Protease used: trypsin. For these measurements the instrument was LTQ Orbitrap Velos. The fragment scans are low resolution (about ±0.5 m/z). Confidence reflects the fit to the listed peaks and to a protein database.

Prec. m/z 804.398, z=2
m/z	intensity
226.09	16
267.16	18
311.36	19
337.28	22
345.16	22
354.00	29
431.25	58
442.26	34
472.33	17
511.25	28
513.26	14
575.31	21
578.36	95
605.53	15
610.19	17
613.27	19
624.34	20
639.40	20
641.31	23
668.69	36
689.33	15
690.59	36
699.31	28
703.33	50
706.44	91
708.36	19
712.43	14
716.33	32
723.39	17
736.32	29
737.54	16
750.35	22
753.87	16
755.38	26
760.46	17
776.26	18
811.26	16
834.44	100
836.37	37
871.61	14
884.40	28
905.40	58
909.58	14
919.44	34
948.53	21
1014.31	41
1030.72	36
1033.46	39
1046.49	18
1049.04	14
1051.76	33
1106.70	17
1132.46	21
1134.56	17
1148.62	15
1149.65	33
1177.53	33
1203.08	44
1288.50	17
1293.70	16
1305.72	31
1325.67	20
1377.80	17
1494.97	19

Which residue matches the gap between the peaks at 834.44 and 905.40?
That is a gap of 70.96, so it matches alanine (A) (residue mass 71.04).

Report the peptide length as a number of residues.
Number of residues: 14.

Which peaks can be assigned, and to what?
y3+ = 431.25 | y4+ = 578.36 | y5+ = 706.44 | y6+ = 834.44 | y7+ = 905.40 | y8+ = 1033.46 | y9+ = 1148.62 | b6+ = 575.31 | b7+ = 703.33 | b10+ = 1030.72 | b11+ = 1177.53 | b12+ = 1305.72 | y5-NH3+ = 689.33 | b5-H2O+ = 442.26 | b9-H2O+ = 884.40 | b12-NH3+ = 1288.50

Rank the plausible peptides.
SSTLADQAQQFQQR, 99%

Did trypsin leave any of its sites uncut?
The peptide contains none.

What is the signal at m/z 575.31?
For m/z 575.31, the assignment is b6+: the first 6 residues (SSTLAD), charge 1+.